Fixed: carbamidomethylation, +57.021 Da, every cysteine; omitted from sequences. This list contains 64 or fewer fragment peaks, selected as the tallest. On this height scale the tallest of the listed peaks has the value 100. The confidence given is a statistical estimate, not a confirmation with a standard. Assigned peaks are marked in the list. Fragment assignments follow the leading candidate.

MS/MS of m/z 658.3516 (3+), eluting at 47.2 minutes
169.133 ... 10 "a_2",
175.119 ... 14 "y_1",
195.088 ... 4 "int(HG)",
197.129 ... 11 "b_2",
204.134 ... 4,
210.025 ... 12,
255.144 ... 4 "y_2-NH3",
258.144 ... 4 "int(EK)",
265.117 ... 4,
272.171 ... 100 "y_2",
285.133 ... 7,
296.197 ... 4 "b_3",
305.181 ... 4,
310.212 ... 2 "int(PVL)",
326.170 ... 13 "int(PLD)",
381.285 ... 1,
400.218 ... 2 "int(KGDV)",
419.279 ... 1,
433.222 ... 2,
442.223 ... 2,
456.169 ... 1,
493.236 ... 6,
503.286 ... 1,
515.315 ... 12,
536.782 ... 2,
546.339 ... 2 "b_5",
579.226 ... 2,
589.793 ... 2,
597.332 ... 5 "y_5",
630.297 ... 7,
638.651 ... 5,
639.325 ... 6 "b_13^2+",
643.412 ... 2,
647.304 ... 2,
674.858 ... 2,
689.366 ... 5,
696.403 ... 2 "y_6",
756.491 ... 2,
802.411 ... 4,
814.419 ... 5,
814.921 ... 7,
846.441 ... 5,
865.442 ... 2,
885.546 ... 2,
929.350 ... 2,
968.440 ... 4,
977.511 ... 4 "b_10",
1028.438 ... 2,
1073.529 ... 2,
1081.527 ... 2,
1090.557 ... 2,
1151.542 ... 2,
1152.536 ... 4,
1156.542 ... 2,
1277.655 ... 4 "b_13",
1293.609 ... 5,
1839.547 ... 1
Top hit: VPVLHGSASEKGDVPLDPR
Assignment confidence: 90%
Other possibilities: none found
Molecular formula: C86H141N25O28 | Calculated monoisotopic mass: 1972.0378 Da | Explained intensity: 57% | Source protein: Coagulation factor VII (f7, A0A1S3MXD2) | Residues: 176-194 | Species: Salmo salar | Observed mass: 1972.033 Da

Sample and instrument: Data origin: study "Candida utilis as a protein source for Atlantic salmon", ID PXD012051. This sample is of Salmo salar origin. Sample conditions: material: blood plasma. The proteins were cleaved with trypsin. Run on Q Exactive.